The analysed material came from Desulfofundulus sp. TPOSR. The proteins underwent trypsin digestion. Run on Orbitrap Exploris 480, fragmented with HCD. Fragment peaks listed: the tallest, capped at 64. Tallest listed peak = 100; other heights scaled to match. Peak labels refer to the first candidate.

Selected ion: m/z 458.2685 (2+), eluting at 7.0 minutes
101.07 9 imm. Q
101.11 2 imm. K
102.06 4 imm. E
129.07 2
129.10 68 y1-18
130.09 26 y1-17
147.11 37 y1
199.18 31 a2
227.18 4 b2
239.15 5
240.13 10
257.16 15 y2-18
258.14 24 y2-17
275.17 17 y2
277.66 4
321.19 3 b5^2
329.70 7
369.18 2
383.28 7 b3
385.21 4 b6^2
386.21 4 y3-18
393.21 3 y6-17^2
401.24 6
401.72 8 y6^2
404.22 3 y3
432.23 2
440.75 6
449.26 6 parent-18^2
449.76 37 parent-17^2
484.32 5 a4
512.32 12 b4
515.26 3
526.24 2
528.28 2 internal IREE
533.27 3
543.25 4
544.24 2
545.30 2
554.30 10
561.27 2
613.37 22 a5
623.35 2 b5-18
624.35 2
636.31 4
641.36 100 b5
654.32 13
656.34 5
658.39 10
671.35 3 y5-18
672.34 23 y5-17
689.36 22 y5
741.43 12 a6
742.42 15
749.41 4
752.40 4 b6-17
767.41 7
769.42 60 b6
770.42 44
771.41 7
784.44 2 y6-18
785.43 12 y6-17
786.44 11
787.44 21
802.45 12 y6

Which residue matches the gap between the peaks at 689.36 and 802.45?
Gap of 113.09 observed, consistent with residue mass 113.08 for leucine or isoleucine (L/I).

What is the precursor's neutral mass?
(m/z − 1.00728) × 2 = 914.522 Da.

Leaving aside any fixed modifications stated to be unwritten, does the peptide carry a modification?
No, there is none to report.

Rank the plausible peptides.
LIREEQK
Estimated confidence: very high

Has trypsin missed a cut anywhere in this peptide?
It contains 1, located after R3.

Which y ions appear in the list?
y1, y2, y3, y5 and y6.

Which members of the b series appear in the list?
b2, b3, b4, b5 and b6.

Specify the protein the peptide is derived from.
Rubrerythrin (GFC01_13280, A0A6N7IT31, Desulfofundulus thermobenzoicus), residues 139 to 145.